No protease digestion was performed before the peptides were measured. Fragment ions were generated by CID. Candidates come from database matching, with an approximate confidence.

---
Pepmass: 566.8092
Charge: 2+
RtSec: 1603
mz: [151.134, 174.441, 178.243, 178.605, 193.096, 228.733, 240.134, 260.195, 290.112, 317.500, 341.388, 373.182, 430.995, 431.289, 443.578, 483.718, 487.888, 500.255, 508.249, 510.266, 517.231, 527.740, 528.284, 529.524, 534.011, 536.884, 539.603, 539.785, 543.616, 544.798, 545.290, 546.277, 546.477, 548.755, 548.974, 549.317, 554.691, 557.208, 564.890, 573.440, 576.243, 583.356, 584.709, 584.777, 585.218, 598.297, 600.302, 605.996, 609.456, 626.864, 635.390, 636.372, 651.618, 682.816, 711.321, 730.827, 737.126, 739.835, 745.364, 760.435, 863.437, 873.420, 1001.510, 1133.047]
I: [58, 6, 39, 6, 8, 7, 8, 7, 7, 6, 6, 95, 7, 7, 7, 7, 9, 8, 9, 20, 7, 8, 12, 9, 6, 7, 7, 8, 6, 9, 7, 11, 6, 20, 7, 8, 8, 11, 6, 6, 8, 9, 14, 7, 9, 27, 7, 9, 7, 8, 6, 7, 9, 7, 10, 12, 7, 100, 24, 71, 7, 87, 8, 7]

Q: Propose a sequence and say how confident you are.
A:
1. TRDPQFQKL | very high

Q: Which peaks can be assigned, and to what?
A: 260.195 is y2, 373.182 is b3, 598.297 is b5, 745.364 is b6, 760.435 is y6, 873.420 is b7, 1001.510 is b8

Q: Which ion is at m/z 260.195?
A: m/z 260.195 is labelled y2, which refers to the last 2 residues (KL), charge 1+.

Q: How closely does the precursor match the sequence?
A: The error is +0.2 ppm, given a calculated m/z of 566.8091.